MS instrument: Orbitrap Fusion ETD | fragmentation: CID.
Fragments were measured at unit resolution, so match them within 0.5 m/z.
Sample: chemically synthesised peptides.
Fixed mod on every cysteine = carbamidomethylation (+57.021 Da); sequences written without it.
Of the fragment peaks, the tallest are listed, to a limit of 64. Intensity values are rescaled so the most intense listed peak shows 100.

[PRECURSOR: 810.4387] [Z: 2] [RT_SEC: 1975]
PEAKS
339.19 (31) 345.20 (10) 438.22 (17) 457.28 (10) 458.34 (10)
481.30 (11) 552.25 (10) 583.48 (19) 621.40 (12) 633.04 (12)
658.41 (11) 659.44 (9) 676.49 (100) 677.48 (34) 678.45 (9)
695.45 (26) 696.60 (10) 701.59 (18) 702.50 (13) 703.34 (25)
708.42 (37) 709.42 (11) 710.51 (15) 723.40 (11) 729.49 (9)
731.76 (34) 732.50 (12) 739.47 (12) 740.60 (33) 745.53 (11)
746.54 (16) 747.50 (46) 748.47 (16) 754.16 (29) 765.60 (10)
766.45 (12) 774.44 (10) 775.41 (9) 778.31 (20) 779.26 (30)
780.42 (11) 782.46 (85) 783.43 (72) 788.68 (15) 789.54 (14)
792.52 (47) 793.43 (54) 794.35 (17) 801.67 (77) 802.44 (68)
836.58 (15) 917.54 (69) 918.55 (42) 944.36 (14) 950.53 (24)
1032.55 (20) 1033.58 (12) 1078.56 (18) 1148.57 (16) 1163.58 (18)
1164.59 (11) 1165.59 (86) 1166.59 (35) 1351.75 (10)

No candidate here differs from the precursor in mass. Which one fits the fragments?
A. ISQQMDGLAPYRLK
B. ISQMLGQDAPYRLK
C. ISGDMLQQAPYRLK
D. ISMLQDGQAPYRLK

Which one? A, ISQQMDGLAPYRLK. b and y ions matched: 10 for A, 5 for B, 7 for C and 7 for D.

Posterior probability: 0.90
Annotated peaks: b4+ 457.28; y5-H2O+ 658.41; y5+ 676.49; y5+ isotope 677.48; b6+ 703.34; y12++ 710.51; y6-H2O+ 729.49; y6+ 747.50; y6+ isotope 748.47; y13++ 754.16; prec-H2O++ 801.67; y8+ 917.54; y8+ isotope 918.55; b9+ 944.36; y9+ 1032.55; y9+ isotope 1033.58; y10+ 1163.58; y10+ isotope 1164.59